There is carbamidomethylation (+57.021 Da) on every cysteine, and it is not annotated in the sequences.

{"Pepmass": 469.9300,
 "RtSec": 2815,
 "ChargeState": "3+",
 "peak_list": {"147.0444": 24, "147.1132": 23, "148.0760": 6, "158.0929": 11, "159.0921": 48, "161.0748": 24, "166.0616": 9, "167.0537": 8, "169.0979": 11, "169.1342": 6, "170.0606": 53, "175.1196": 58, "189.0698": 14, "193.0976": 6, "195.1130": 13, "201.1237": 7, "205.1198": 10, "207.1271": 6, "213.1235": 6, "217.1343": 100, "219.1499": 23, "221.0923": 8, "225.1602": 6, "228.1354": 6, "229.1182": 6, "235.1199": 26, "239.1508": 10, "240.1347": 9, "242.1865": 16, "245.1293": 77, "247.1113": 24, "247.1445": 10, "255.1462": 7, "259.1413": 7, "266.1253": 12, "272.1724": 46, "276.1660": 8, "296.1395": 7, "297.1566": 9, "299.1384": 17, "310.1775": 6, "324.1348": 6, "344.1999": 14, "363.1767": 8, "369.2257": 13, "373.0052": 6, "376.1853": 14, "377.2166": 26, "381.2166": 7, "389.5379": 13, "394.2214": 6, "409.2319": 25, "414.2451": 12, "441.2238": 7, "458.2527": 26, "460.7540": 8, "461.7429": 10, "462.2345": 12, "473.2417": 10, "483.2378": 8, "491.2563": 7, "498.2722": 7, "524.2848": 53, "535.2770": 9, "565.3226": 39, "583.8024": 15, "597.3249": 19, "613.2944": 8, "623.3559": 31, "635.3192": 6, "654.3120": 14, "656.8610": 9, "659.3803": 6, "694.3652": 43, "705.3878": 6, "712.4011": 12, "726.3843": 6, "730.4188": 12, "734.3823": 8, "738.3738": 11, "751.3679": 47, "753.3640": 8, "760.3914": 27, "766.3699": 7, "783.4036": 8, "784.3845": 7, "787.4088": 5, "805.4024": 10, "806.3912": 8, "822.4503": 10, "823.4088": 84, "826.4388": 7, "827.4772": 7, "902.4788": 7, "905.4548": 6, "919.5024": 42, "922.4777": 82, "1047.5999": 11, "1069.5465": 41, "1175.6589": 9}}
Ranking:
1. LKPFVEEGVHPR | secure, 99%
Modifications: none
Elemental formula: C65H102N18O17
Monoisotopic mass: 1406.7670 Da
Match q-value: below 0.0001
From protein: T-complex protein 1 subunit eta (A0A8R2APR7)
Residues: 107-118
Protein's organism: Bombyx mori
Observed mass: 1406.768 Da
Residues whose order the peaks leave open: L1-K2, G8-V9
Peak labels: 823.4088 y(7); 922.4777 y(8); 175.1196 y(1); 272.1724 y(2); 694.3652 y(6); 1069.5465 y(9); 565.3226 y(5); 409.2319 y(3); 242.1865 b(2); 583.8024 y(10)(2+); 344.1999 int. PFV; 376.1853 int. FVE; 389.5379 y(10)(3+); 158.0929 y(1)-NH3; 461.7429 y(8)(2+); 805.4024 y(7)-H2O; 205.1198 y(3)(2+); 473.2417 int. PFVE; 535.2770 y(9)(2+); 255.1462 y(2)-NH3; 826.4388 b(7)-NH3; 225.1602 b(2)-NH3; 905.4548 y(8)-NH3
Probably mixed in: YGMNPHQKPAQVFTTR, 4+, precursor 469.49. Ions: 221.0923 b(2); 276.1660 y(2); 377.2166 y(3); 524.2848 y(4); 623.3559 y(5); 822.4503 y(7); 919.5024 y(8); 1047.5999 y(9); 1175.6589 y(10)

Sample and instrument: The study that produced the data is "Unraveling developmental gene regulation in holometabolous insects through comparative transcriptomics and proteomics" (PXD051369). Sampled organism(s): Bombyx mori. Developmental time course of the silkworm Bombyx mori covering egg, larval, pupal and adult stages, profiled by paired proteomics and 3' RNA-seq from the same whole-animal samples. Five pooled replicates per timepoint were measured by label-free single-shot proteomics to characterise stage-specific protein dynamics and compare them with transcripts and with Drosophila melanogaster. The sample: material: whole animal; time: pupa, day 3 post-pupation; stage: pupa. The protease used was trypsin. Instrument: Orbitrap Exploris 480, HCD.